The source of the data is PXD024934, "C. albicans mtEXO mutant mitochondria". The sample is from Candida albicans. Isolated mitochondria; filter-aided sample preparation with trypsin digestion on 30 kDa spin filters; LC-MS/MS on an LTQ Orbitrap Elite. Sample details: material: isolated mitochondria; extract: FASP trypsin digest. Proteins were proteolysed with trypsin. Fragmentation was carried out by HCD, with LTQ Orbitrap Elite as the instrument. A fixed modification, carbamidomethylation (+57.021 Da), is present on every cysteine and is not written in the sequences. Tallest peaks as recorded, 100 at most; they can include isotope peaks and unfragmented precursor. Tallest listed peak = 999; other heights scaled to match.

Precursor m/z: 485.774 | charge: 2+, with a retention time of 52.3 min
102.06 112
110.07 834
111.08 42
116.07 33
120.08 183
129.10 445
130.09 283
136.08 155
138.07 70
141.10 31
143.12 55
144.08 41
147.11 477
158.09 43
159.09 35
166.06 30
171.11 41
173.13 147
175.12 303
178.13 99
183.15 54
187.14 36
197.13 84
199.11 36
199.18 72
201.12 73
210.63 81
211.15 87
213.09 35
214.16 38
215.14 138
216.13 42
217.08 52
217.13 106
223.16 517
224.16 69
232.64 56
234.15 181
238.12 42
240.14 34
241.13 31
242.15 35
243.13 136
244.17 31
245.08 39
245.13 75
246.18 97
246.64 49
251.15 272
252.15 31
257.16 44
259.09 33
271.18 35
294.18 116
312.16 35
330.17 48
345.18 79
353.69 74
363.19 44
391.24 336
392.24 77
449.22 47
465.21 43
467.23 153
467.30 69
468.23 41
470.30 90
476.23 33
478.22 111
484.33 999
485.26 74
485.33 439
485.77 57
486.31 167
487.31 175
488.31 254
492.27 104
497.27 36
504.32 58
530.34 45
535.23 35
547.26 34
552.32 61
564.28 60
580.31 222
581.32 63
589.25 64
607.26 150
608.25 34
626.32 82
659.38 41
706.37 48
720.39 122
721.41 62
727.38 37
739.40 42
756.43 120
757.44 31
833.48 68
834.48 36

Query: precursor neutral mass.
The m/z less the proton mass (1.00728), all multiplied by 2, is 969.533 Da.

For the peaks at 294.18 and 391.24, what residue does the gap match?
A residue mass of 97.05, that of proline (P), matches the observed gap of 97.06.

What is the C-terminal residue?
K = lysine.

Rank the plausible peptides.
HISELPFK [near certain]

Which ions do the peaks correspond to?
{"147.11": "y(1)", "294.18": "y(2)", "391.24": "y(3)", "504.32": "y(4)", "833.48": "y(7)", "251.15": "b(2)", "467.23": "b(4)", "580.31": "b(5)", "129.10": "y(1)-18", "130.09": "y(1)-17", "486.31": "y(4)-18", "449.22": "b(4)-18", "223.16": "a(2)", "552.32": "a(5)", "485.77": "parent(2+)", "312.16": "int ISE-18", "330.17": "int ISE", "102.06": "imm E", "110.07": "imm H", "120.08": "imm F", "111.08": "imm H iso1", "224.16": "a(2) iso1", "252.15": "b(2) iso1", "392.24": "y(3) iso1", "468.23": "b(4) iso1", "581.32": "b(5) iso1", "834.48": "y(7) iso1"}